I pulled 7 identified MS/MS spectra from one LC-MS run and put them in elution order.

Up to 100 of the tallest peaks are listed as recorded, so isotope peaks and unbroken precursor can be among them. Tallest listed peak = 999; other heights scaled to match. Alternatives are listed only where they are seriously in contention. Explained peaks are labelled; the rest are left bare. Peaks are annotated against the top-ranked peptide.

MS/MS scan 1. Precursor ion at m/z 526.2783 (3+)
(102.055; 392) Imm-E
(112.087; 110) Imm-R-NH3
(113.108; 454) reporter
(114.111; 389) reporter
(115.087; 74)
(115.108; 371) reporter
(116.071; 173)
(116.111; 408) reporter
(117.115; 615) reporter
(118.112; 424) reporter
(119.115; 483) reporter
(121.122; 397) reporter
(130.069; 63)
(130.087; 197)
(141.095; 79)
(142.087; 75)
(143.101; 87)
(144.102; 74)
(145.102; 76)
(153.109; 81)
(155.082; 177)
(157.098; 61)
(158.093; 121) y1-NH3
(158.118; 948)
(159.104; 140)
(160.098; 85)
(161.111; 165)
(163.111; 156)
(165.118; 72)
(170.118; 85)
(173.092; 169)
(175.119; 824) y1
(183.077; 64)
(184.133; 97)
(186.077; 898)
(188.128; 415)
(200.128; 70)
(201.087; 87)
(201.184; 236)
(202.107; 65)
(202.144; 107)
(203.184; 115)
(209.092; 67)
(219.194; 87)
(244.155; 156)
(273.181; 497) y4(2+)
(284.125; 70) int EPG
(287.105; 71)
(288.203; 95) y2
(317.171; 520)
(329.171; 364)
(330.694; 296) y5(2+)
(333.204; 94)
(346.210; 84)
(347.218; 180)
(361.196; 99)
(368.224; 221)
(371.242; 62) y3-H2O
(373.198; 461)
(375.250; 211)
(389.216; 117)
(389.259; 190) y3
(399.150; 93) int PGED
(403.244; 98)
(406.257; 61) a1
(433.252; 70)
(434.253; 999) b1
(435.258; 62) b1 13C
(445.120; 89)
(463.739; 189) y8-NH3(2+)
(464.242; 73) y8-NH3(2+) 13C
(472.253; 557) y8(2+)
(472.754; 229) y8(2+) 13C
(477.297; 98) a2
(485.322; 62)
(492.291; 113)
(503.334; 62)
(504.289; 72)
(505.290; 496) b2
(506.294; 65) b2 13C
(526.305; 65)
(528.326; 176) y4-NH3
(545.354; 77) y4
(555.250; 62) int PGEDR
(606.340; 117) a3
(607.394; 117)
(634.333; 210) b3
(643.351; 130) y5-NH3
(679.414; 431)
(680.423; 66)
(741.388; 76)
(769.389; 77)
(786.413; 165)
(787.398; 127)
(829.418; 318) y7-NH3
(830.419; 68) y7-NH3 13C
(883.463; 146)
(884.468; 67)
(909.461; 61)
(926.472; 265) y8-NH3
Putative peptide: (itraq8)-EAEPGEDRTIR - 0.99
Error: -1.8 ppm; Backbone bonds with an ion: 8 of 10; Protein: N-alpha-acetyltransferase 30 (Naa30, D3ZWS6); Observed mass: 1575.813 Da

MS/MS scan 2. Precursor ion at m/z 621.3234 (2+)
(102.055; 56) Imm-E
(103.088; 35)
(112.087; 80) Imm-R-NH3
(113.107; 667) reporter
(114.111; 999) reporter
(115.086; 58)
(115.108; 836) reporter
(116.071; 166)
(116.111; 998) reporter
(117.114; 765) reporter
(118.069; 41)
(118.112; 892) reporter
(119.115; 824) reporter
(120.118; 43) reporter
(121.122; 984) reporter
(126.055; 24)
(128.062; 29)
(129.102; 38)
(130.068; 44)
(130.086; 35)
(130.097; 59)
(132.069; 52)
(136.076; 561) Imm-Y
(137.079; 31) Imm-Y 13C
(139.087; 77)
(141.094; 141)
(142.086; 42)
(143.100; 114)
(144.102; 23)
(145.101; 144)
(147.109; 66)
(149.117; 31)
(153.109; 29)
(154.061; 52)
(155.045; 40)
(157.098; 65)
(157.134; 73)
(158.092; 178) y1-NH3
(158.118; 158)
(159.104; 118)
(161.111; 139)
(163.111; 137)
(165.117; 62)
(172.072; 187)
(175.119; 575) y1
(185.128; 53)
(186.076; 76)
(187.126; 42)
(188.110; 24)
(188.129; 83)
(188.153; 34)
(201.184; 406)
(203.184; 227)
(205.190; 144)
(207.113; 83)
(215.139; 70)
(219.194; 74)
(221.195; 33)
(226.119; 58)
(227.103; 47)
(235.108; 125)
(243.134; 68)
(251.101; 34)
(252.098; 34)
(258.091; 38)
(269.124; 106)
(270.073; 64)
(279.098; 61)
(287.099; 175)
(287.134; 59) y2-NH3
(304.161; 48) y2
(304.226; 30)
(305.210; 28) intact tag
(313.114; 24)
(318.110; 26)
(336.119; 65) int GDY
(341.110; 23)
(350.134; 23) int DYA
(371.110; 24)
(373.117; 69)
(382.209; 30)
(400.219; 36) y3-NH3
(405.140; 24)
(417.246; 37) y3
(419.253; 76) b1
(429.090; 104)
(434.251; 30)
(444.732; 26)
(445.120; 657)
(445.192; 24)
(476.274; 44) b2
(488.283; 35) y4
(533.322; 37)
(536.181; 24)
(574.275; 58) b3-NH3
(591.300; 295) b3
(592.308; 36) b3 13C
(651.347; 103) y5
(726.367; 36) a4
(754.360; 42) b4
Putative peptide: (itraq8)-NGDYALER - 0.99
Error: -2.6 ppm; Backbone bonds with an ion: 7 of 7; Protein: Sarcosine dehydrogenase, mitochondrial (Sardh, Q64380); Observed mass: 1240.632 Da

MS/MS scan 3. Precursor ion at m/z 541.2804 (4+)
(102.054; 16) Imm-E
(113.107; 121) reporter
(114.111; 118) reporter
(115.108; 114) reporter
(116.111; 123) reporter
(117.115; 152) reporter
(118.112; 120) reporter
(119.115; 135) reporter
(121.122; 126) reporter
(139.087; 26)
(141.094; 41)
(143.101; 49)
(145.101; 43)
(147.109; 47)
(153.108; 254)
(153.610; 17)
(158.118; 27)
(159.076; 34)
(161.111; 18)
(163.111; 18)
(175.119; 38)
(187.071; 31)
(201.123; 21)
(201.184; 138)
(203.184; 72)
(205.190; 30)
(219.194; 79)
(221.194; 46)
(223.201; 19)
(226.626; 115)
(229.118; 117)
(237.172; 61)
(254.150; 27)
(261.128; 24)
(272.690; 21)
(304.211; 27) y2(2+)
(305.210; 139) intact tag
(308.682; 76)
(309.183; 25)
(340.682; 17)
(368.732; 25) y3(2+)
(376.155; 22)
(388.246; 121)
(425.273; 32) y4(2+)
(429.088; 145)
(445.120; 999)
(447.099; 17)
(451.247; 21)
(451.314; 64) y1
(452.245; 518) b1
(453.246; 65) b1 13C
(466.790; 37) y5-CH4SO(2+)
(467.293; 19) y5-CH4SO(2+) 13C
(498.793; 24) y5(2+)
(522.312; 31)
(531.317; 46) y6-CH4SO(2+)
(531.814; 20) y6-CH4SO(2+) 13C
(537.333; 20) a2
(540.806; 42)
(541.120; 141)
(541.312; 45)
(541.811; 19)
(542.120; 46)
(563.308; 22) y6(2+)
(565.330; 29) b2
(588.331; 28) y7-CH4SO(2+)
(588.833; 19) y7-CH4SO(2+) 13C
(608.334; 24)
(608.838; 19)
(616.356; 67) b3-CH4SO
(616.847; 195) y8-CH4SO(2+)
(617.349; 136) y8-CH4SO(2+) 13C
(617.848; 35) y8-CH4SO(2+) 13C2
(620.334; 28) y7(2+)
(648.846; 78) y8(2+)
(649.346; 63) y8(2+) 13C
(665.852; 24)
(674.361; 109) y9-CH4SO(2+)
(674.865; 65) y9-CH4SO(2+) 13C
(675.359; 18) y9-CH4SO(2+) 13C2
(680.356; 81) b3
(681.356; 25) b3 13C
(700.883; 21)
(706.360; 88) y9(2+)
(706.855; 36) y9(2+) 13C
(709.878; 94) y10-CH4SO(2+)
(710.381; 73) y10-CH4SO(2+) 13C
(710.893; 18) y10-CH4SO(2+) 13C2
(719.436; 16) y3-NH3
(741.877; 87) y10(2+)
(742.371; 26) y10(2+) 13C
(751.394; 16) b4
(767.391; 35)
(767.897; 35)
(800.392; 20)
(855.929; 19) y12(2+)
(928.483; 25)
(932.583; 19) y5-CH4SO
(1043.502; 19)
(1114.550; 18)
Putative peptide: (itraq8)-M(ox)LDADGNEM(ox)IERK(itraq8) - 0.99
Error: -2.0 ppm; Backbone bonds with an ion: 12 of 12; Protein: Calcium uptake protein 2, mitochondrial (Micu2, F1LMJ8); Observed mass: 2161.092 Da

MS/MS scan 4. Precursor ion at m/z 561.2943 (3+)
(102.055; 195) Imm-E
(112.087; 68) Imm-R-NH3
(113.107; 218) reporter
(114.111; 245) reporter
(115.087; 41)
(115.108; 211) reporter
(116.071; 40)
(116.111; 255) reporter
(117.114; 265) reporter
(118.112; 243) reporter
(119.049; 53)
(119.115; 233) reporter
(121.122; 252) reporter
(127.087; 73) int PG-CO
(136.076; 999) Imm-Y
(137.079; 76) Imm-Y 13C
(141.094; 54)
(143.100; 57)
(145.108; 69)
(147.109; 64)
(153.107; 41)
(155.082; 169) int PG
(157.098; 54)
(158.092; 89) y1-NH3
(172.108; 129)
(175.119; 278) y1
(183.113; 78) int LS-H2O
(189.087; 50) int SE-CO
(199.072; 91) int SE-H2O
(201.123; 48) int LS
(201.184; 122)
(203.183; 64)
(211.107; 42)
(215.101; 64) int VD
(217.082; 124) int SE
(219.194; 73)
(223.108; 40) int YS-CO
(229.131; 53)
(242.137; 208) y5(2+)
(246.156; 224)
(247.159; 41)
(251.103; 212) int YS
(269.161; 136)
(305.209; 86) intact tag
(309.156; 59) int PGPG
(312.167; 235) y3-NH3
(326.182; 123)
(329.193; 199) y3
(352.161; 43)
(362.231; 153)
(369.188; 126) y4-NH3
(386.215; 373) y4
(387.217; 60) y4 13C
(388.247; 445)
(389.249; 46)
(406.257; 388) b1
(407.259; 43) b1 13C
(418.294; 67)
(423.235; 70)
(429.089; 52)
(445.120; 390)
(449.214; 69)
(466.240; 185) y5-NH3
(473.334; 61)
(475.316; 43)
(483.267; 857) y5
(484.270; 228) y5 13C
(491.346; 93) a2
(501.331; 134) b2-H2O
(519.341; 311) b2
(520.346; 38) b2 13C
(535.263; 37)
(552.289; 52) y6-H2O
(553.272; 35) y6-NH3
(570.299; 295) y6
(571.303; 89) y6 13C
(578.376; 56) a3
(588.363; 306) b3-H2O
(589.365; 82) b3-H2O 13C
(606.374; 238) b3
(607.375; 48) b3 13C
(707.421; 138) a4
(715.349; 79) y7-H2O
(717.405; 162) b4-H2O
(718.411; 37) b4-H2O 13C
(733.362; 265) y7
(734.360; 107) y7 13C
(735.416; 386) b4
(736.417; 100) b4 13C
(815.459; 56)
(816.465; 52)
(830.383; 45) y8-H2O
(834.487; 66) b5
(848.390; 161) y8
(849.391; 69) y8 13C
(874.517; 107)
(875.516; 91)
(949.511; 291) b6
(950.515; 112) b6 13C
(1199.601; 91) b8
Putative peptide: (itraq8)-TLSEVDYSPGPGR - 0.99
Error: -0.9 ppm; Backbone bonds with an ion: 11 of 12; Protein: Phosphatidylinositol 3,4,5-trisphosphate 5-phosphatase 2 (Inppl1, Q9WVR3); Observed mass: 1680.861 Da

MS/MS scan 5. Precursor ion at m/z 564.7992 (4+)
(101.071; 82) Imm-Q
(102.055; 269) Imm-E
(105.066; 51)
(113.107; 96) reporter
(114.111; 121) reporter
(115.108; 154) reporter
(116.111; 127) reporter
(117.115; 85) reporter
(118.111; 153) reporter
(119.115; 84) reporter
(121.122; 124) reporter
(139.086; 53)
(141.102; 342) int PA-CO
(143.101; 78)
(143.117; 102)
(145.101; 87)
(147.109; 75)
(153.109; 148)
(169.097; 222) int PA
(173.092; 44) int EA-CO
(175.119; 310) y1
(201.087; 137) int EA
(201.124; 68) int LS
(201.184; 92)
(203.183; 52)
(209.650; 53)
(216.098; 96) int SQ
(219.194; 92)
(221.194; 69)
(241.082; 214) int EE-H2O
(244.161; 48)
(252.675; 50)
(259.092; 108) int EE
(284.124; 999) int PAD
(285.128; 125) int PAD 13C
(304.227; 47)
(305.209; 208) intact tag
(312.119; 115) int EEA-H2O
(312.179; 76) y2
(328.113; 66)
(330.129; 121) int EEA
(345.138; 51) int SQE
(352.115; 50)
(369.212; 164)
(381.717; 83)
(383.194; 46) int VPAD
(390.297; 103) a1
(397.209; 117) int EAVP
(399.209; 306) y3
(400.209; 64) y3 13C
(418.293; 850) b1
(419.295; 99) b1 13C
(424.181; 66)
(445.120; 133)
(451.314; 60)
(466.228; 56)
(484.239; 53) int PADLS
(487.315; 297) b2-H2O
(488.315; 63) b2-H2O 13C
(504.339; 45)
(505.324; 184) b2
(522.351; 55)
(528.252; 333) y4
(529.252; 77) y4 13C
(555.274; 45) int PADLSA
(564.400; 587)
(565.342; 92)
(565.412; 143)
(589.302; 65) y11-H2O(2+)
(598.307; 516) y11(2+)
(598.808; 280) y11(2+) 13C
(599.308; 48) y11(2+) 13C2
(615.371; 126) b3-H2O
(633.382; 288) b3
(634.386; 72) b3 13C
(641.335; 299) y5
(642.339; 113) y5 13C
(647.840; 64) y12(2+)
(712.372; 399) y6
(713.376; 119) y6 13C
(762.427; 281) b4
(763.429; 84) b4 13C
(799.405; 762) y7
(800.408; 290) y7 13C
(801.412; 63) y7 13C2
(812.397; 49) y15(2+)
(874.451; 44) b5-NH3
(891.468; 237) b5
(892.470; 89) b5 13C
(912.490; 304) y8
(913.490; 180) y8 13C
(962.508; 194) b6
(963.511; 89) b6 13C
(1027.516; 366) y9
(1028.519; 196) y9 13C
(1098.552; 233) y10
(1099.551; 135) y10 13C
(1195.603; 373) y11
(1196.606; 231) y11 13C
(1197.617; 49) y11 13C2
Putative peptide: (itraq8)-LSQEEAVPADLSALESHR - 0.99
Error: -1.0 ppm; Backbone bonds with an ion: 17 of 17; Protein: Microtubule-actin cross-linking factor 1 (Macf1, D3ZHV2); Observed mass: 2255.168 Da

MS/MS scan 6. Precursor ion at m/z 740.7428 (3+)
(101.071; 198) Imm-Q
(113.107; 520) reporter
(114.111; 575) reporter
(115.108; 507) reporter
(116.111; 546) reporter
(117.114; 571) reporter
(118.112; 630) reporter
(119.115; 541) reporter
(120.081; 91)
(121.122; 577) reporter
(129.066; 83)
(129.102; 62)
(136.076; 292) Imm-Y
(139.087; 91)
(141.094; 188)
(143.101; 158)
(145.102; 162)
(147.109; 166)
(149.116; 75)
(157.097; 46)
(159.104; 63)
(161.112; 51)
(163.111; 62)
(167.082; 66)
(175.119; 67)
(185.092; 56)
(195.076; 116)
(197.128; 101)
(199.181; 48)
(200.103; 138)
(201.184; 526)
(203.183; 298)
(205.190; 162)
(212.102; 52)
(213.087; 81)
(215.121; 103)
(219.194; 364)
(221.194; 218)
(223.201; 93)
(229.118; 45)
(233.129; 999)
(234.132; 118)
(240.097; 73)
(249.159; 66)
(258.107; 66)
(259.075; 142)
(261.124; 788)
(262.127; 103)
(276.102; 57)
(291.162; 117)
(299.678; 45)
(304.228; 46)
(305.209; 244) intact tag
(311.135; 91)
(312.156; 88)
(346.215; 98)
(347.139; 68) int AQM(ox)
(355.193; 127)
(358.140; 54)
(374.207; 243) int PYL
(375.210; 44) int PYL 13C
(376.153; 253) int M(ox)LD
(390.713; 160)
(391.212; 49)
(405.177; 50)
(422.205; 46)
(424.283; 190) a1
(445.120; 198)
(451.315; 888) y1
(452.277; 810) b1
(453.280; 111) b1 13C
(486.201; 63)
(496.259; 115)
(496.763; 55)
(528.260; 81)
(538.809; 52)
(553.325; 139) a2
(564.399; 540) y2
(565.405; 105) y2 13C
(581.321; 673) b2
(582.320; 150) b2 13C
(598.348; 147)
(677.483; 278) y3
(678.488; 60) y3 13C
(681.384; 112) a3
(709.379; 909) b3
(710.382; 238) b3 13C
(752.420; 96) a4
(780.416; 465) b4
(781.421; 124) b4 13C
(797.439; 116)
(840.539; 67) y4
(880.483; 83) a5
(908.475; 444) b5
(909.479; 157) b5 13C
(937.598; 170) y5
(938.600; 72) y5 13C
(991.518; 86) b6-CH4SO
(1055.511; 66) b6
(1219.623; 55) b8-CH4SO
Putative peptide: (itraq8)-FEQAQM(ox)LDPYLIK(itraq8) - 0.99
Error: -2.5 ppm; Backbone bonds with an ion: 11 of 12; Protein: Anaphase promoting complex subunit 7 (Anapc7, D3ZIT4); Observed mass: 2219.207 Da

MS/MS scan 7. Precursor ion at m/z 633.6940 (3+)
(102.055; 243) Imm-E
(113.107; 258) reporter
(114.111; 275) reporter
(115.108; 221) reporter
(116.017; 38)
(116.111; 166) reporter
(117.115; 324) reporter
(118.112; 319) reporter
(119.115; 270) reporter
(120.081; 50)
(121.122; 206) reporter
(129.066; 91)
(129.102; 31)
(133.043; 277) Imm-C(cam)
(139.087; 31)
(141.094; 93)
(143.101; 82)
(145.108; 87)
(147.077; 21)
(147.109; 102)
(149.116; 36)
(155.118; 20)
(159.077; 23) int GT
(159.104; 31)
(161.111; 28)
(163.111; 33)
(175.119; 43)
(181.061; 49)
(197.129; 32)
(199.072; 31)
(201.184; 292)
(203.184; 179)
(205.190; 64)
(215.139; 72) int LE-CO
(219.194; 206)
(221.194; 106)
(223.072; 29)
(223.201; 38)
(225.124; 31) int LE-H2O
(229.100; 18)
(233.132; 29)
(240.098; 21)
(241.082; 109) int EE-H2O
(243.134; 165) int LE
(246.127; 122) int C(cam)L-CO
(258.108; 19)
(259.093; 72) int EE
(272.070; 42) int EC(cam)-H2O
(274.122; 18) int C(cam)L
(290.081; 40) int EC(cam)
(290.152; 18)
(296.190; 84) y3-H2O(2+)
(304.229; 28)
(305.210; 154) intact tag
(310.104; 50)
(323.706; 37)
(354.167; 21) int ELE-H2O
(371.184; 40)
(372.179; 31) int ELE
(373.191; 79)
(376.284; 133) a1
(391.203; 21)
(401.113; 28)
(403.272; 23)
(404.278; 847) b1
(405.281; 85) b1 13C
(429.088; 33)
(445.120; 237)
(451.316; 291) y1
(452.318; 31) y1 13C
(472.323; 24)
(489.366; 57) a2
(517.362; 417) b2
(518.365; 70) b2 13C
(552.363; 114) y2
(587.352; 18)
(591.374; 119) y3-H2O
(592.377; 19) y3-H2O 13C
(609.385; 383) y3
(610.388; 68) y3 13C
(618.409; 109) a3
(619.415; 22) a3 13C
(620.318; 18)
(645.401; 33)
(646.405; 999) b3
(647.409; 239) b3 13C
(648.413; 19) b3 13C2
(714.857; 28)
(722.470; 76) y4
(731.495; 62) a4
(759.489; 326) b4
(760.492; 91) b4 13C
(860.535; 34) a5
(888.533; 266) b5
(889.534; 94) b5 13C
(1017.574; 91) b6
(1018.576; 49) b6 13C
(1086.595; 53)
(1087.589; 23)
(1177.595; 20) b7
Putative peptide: (itraq8)-VLELEEC(cam)LGTK(itraq8) - 0.99
Error: -2.2 ppm; Backbone bonds with an ion: 10 of 10; Protein: Kinesin-like protein KIFC1 (Kifc1, Q5XI63); Observed mass: 1898.060 Da

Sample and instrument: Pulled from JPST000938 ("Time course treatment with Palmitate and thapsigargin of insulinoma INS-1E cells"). Taxon: Rattus rattus. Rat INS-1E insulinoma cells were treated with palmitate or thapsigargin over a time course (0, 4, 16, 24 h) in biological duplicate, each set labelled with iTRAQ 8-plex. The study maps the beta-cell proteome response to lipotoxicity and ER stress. The sample: material: INS-1E insulinoma cells; strain: INS-1E. The digestion used trypsin. Recorded with HCD fragmentation (instrument: LTQ Orbitrap Velos).